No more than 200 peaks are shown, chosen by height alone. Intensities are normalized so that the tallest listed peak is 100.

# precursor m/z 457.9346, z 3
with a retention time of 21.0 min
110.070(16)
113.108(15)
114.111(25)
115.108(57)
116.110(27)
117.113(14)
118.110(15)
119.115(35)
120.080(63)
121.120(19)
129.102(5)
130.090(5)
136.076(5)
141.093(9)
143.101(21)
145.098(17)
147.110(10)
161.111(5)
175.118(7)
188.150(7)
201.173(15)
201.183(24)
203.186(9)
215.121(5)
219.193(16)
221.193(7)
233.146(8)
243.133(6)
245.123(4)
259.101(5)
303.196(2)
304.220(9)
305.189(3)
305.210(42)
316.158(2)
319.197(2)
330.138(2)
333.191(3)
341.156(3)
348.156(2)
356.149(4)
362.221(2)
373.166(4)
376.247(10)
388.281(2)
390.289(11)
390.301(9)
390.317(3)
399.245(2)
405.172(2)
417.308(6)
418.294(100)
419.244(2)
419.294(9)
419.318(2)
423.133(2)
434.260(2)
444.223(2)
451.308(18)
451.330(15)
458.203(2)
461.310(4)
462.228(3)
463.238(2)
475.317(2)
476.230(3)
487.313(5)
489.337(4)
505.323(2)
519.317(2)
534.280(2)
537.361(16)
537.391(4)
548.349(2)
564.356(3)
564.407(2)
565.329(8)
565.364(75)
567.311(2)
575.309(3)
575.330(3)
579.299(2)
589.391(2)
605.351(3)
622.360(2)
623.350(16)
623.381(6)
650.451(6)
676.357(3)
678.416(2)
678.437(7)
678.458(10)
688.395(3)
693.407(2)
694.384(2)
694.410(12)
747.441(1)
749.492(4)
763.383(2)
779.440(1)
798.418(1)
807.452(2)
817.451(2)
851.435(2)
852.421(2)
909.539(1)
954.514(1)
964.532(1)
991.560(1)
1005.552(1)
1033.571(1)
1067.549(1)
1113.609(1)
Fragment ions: y1 +R at 175.118 | y3 +AS at 333.191 | y4 +E at 462.228 | y5 +L at 575.309 | y6 +L at 688.395 | y7 +E at 817.451 | b1 +(+304.21)-L at 418.294 | b4(2+) +HEL at 399.245 | y2-NH3 at 245.123 | y3-NH3 at 316.158 | y4-H2O at 444.223 | a1 at 390.301 | imm. H at 110.070 | cleaved tag at 305.210 | tag reporter at 113.108 | tag reporter at 114.111 | tag reporter at 115.108 | tag reporter at 116.110 | tag reporter at 117.113 | tag reporter at 118.110 | tag reporter at 119.115 | tag reporter at 121.120 | b1 13C at 419.294
Candidate: (+304.21)-LHELLEASR
Est. probability: 0.99
Elemental formula: C53[13C]7H102N17[15N]O18
Theoretical neutral mass: 1370.7825 Da
Mass error: -0.4 ppm
Share of listed intensity explained: 41%
Bond coverage: 7 of 8
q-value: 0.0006
Stretches of unproven order: A7-S8

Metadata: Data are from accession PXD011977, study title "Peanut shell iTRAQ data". Taxonomy: Arachis hypogaea. Sample conditions: run type: fraction series; material: shell; extract: high-pH reversed-phase peptide fraction; itraq channels: mixed treatment conditions. The protease here was trypsin. The experiment used TripleTOF 5600 as its mass spectrometer.